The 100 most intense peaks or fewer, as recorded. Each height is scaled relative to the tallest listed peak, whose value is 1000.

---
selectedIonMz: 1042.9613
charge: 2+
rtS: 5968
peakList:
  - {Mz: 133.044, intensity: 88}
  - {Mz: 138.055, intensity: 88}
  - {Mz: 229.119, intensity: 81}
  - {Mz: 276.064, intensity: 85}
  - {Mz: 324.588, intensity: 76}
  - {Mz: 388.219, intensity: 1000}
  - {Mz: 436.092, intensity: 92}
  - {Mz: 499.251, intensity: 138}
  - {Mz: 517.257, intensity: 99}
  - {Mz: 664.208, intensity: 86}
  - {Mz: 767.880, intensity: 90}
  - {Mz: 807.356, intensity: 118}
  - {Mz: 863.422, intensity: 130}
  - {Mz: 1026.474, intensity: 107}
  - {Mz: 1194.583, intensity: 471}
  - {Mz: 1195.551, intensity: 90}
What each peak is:
388.219,y4+
517.257,y5+ +E
863.422,y8+ +AFQ
1026.474,y9+ +Y
1194.583,y11+ +PA
229.119,b2+ +VE
664.208,b5+ +DC(+57.02)C(+57.02)
499.251,y5-H2O+
276.064,internal-DC(+57.02)
436.092,internal-DC(+57.02)C(+57.02)
133.044,imm C(cam)
Hits:
1. VEDC(+57.02)C(+57.02)LNPAYAFQEPGSK, very likely
Calculated mass: 2083.8979 Da
Error: +4.9 ppm
Bonds covered: 7 of 17
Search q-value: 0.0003
Observed mass: 2083.908 Da

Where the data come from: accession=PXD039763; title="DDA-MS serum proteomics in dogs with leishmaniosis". The sample comes from Canis lupus familiaris. Sample conditions: material: serum; extract: SCX elution 100 mM NH4HCO3. Proteins were digested with trypsin. MS/MS acquired on Q Exactive.